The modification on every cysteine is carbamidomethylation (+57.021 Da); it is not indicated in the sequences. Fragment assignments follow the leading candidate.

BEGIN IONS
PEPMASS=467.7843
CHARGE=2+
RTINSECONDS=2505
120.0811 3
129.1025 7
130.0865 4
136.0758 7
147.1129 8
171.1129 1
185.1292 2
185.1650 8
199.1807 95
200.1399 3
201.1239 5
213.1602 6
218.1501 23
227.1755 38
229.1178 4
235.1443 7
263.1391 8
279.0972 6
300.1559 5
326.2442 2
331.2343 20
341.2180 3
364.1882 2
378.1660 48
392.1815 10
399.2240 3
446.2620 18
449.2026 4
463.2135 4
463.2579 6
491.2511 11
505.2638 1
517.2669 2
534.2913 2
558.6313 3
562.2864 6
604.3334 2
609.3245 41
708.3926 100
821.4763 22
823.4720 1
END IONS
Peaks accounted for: 129.1025 is y1-H2O; 130.0865 is y1-NH3; 136.0758 is imm Y; 147.1129 is y1; 185.1292 is IA internal; 185.1650 is LV-CO internal; 199.1807 is a2; 200.1399 is y2-H2O; 201.1239 is y2-NH3; 213.1602 is LV internal; 218.1501 is y2; 227.1755 is b2; 229.1178 is DI internal; 235.1443 is VY-CO internal; 263.1391 is VY internal; 279.0972 is YD internal; 300.1559 is DIA internal; 326.2442 is b3; 331.2343 is y3; 378.1660 is VYD internal; 392.1815 is YDI internal; 446.2620 is y4; 491.2511 is LVYD internal; 604.3334 is b5; 609.3245 is y5; 708.3926 is y6; 821.4763 is y7
Match: LLVYDIAK
Assignment confidence: confident, 99%
Mods: none | Mass error: +0.6 ppm | Observed mass: 933.554 Da

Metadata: Taxon: Homo sapiens. Ions fragmented via HCD.